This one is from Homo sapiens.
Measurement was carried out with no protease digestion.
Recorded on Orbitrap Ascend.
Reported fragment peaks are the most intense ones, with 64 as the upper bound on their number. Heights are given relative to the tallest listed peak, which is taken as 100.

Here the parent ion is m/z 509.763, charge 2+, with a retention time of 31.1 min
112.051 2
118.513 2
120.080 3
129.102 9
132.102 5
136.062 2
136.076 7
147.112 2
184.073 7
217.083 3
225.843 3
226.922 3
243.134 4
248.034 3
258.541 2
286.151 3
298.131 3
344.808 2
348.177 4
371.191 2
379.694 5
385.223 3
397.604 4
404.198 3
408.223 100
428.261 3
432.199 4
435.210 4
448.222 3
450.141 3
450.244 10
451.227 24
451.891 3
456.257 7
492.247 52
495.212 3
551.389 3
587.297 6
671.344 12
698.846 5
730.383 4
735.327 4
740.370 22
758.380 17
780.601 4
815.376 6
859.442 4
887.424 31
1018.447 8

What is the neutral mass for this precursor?
1017.511 Da, which is the difference m/z − 1.00728 multiplied by 2.

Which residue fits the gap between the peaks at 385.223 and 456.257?
Gap 71.034: alanine (A), residue mass 71.037.

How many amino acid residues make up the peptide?
Peptide length = 9 residues.

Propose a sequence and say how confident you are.
1) REVATNSEL (confident)

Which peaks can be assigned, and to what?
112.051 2 n/a
118.513 2 n/a
120.080 3 n/a
129.102 9 n/a
132.102 5 y1
136.062 2 n/a
136.076 7 n/a
147.112 2 n/a
184.073 7 n/a
217.083 3 n/a
225.843 3 n/a
226.922 3 n/a
243.134 4 y2-18
248.034 3 n/a
258.541 2 n/a
286.151 3 b2
298.131 3 n/a
344.808 2 n/a
348.177 4 y3
371.191 2 n/a
379.694 5 b7^2+
385.223 3 b3
397.604 4 n/a
404.198 3 n/a
408.223 100 n/a
428.261 3 a4
432.199 4 n/a
435.210 4 b8-18^2+
448.222 3 n/a
450.141 3 n/a
450.244 10 n/a
451.227 24 n/a
451.891 3 n/a
456.257 7 b4
492.247 52 n/a
495.212 3 n/a
551.389 3 n/a
587.297 6 n/a
671.344 12 b6
698.846 5 n/a
730.383 4 a7
735.327 4 n/a
740.370 22 b7-18
758.380 17 b7
780.601 4 n/a
815.376 6 n/a
859.442 4 n/a
887.424 31 b8
1018.447 8 n/a

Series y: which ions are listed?
y1 and y3.